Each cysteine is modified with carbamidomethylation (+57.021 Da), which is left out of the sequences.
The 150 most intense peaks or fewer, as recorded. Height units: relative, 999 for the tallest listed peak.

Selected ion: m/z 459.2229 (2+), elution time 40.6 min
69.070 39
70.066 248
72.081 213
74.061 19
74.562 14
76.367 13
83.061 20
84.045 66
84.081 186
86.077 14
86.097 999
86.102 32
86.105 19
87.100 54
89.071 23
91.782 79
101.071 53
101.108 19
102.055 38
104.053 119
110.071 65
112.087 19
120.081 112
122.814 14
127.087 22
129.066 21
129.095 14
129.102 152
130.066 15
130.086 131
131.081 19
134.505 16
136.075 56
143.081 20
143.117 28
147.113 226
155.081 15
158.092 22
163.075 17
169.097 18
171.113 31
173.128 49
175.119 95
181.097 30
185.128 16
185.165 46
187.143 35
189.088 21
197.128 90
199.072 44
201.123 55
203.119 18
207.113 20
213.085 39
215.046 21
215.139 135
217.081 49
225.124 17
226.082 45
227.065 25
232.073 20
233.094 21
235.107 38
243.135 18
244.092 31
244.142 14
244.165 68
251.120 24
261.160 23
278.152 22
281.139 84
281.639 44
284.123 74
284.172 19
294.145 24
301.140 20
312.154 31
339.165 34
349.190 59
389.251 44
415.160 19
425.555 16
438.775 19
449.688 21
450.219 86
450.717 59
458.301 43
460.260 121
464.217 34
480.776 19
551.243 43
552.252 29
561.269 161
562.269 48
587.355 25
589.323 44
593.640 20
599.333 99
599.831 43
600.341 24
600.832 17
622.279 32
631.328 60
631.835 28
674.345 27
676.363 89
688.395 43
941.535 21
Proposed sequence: QDLPDAMK
ID confidence: 0.99
Formula: C38H64N10O14S
Theoretical neutral mass: 916.4324 Da
Cleavages seen: 6 of 7
Protein: ADP-ribosylation factor 6 (Arf6, P62331)
Position in protein: 124-131
Species: Mus musculus
Precursor neutral mass: 916.431 Da
Order not fixed by the main ion series: Q1-D2
Interpreted peaks: 147.113: y1 | 278.152: y2 | 349.190: y3 | 464.217: y4 | 561.269: y5 | 281.139: y5++ | 244.092: b2 | 129.102: y1-H2O | 130.086: y1-NH3 | 226.082: b2-H2O | 227.065: b2-NH3 | 339.165: b3-H2O | 551.243: b5-H2O | 622.279: b6-H2O | 101.071: a1 | 450.219: precursor-H2O++ | 213.085: internal PD | 284.123: internal PDA | 70.066: Imm-P | 84.045: Imm-Q-NH3 | 84.081: Imm-K-NH3 | 86.097: Imm-L/I | 101.108: Imm-K | 104.053: Imm-M | 87.100: Imm-L/I isotope | 281.639: y5++ isotope | 450.717: precursor-H2O++ isotope | 562.269: y5 isotope

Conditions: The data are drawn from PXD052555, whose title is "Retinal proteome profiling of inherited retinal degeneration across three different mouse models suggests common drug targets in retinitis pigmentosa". Sampled organism(s): Mus musculus. The sample: material: retina; genotype: wild type; health: healthy; time: postnatal day 38; setting: dark rearing to postnatal day 28, then cyclic light rearing for 9 days; sex: male. Protein digestion was performed with trypsin. Spectra from Q Exactive, fragmentation method HCD.